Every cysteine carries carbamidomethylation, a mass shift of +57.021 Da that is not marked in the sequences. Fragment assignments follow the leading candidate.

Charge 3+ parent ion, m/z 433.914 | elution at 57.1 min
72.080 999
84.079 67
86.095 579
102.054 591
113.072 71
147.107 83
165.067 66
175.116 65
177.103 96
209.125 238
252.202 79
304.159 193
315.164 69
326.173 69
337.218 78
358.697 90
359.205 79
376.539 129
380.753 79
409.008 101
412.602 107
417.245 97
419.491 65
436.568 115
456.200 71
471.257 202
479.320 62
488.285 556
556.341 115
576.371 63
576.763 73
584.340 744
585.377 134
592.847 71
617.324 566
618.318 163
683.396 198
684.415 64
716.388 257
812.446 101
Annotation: V immonium at 72.080, L/I immonium at 86.095, E immonium at 102.054, y1+ at 175.116, y3++ at 209.125, y2+ at 304.159, y6++ at 358.697, y3+ at 417.245, b5+ at 471.257, y4+ at 488.285, a6+ at 556.341, b6+ at 584.340, y5+ at 617.324, b7+ at 683.396, y6+ at 716.388, b8+ at 812.446
Candidate sequences:
  KGADVLVEALER	almost certain, 99%
Calculated monoisotopic mass: 1298.7194 Da | Intensity explained: 73% | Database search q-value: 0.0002 | From protein: Acetolactate synthase (L484_001099, W9R5V6) | Neutral mass: 1298.720 Da | Stretches of unproven order: K1-V5

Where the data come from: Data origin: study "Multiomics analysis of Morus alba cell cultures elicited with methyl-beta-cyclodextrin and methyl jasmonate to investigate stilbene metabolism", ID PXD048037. Species sampled: Morus alba. Recorded for this sample: material: suspension culture cells; extract: total protein, phenol extraction, tryptic digest; time: 72 h. Enzymatic digestion was performed using trypsin. For these measurements the instrument was 6550 iFunnel Q-TOF LC/MS and fragmentation was done by CID.